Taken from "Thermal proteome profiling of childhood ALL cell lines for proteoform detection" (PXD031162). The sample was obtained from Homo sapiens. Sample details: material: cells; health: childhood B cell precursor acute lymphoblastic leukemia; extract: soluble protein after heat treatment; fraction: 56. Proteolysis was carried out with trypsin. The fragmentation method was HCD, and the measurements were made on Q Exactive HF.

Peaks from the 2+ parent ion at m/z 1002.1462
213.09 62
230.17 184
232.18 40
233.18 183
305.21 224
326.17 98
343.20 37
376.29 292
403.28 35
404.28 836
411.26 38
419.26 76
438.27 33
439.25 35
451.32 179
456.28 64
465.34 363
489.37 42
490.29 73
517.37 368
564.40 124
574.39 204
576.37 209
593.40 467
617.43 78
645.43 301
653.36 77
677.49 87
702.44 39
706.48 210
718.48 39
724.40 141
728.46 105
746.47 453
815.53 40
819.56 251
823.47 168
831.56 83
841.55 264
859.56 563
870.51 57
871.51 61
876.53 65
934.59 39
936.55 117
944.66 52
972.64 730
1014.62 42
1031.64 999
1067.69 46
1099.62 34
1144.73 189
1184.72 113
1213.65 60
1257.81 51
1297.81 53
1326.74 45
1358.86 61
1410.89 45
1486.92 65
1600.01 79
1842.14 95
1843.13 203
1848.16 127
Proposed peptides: no peptide assigned
Precursor neutral mass: 2002.278 Da